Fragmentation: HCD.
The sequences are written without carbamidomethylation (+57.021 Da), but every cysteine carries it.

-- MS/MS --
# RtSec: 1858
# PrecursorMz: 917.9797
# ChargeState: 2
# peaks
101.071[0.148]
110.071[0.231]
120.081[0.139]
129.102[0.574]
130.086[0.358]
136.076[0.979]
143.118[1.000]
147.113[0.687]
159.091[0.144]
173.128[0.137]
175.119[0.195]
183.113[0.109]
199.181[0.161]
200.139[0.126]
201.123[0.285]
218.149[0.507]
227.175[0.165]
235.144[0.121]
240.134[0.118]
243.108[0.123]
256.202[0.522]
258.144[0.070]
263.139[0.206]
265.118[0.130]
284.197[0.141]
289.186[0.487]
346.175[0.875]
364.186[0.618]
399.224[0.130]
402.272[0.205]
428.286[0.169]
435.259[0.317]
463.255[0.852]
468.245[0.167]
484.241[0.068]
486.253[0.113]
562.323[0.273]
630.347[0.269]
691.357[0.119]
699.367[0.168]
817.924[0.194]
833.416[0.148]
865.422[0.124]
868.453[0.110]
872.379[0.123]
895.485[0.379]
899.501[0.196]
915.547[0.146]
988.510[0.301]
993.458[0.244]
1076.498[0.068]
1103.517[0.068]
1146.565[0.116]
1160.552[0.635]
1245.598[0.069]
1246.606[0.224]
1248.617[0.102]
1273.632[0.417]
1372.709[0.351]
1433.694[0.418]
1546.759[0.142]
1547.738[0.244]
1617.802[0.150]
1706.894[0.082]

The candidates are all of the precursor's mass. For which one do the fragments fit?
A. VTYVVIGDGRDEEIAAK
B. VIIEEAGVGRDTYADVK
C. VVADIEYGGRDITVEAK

Best fit: A
Matched fragment ions of the b and y series: 18 for A, 3 for B and 4 for C.

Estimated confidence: 99%
Ions assigned: {"imm(Y)": 136.076, "b3-H2O": 346.175, "b4": 463.255, "y1": 147.113, "y11": 1160.552, "b3": 364.186, "y1-H2O": 129.102, "y2": 218.149, "y3": 289.186, "b13": 1433.694, "y12": 1273.632, "y1-NH3": 130.086, "y13": 1372.709, "a4": 435.259, "y9": 988.510, "b2": 201.123, "b5": 562.323, "YV internal": 263.139, "y4": 402.272, "y15^2": 817.924, "b15": 1617.802, "b14": 1546.759, "a2": 173.128, "TY internal": 265.118, "y2-H2O": 200.139, "YV-CO internal": 235.144, "y16^2": 868.453, "b2-H2O": 183.113, "y10": 1103.517}